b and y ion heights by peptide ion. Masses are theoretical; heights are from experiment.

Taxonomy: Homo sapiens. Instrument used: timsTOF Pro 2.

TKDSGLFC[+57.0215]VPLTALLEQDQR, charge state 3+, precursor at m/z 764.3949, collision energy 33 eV
<peaks>
(303.178 2134) y2
(338.156 1333) y5^2
(394.698 4133) y6^2
(418.204 3333) y3
(451.241 733) y7^2
(455.210 3867) b8^2
(489.230 667) b5
(504.745 1466) b9^2
(537.283 1801) y9^2
(546.263 4934) y4
(553.271 3533) b10^2
(593.825 4067) y10^2
(602.314 1600) b6
(609.813 2932) b11^2
(642.351 1934) y11^2
(660.337 3333) b12^2
(675.306 10000) y5
(695.855 1533) b13^2
(749.383 3132) b7
(752.397 733) b14^2
(788.390 7134) y6
(873.461 1533) b16^2
(901.474 6001) y7
(909.413 2666) b8
(972.511 3667) y8
(1008.482 3733) b9
(1073.559 3401) y9
(1095.565 3066) y19^2
(1186.643 1533) y10
(1218.619 2467) b11
(1283.695 2666) y11
(1319.666 2200) b12
(1390.703 3132) b13
(1616.872 667) b15
</peaks>

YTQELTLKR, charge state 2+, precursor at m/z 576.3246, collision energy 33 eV
<peaks>
(265.118 1787) b2
(303.214 4192) y2
(416.298 344) y3
(517.346 5293) y4
(522.219 1821) b4
(630.430 10000) y5
(635.304 1821) b5
(759.472 2200) y6
(887.531 2371) y7
(988.579 2062) y8
</peaks>

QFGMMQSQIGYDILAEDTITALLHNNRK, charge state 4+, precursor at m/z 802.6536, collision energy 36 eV
<peaks>
(464.196 9727) b4
(531.300 1506) y4
(595.237 4109) b5
(668.359 6440) y5
(723.295 5205) b6
(762.910 4385) y13^2
(781.443 3972) y6
(798.429 7261) y14^2
(854.971 4521) y15^2
(911.513 6987) y16^2
(938.386 4521) b8
(969.026 5342) y17^2
(1050.558 1506) y18^2
(1051.470 9043) b9
(1066.612 10000) y9
(1079.069 6025) y19^2
(1108.491 5342) b10
(1135.611 1370) y20^2
(1179.696 3835) y10
(1280.743 5752) y11
</peaks>

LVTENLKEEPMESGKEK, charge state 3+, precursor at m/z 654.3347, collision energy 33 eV
<peaks>
(276.155 3872) y2
(453.223 10000) y8^2
(461.272 4275) y4
(548.304 5322) y5
(557.293 806) b5
(646.314 2419) y11^2
(670.377 5405) b6
(677.346 3628) y6
(702.856 5645) y12^2
(798.472 3953) b7
(808.387 1049) y7
(824.398 4436) y14^2
(874.922 4436) y15^2
(905.440 806) y8
(1163.525 3792) y10
(1291.620 1693) y11
(1404.704 887) y12
</peaks>

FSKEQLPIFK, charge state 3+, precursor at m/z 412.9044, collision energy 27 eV
<peaks>
(294.181 1351) y2
(363.203 10000) b3
(367.198 6621) b6^2
(407.265 6484) y3
(492.245 1757) b4
(504.318 6621) y4
(617.402 3647) y5
(620.304 4055) b5
(745.461 1351) y6
(874.503 3784) y7
</peaks>

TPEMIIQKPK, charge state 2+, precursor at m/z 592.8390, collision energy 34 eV
<peaks>
(244.166 4871) y2
(328.150 10000) b3
(372.261 2261) y3
(459.191 3479) b4
(500.319 2957) y4
(572.275 956) b5
(613.403 3130) y5
(685.359 1044) b6
(726.487 3999) y6
(857.528 1044) y7
(986.570 6348) y8
</peaks>

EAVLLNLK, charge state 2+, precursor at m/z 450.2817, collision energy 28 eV
<peaks>
(260.197 4768) y2
(374.240 4153) y3
(413.239 1000) b4
(487.324 4692) y4
(600.408 10000) y5
(699.476 3616) y6
(770.513 3076) y7
</peaks>